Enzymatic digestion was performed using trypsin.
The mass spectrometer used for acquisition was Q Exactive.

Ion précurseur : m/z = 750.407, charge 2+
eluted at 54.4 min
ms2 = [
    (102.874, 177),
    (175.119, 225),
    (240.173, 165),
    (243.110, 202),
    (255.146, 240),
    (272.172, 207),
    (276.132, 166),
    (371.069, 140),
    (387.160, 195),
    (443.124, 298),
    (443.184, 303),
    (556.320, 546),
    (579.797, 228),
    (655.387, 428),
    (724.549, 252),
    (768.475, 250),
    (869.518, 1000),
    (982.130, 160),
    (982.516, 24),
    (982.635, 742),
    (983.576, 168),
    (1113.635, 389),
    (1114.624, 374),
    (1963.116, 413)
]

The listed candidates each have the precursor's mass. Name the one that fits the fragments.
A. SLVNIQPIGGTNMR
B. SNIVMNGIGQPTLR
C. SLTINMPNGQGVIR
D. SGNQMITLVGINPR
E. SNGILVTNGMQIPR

Option D, SGNQMITLVGINPR. Matched fragment ions of the b and y series: 2 for A, 1 for B, 1 for C, 8 for D and 2 for E.

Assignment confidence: 99%
Labelled peaks: {"y1": 175.119, "int(NQ)": 243.110, "y2-NH3": 255.146, "y2": 272.172, "b4": 387.160, "y5": 556.320, "y6": 655.387, "y7": 768.475, "y8": 869.518, "y10": 1113.635}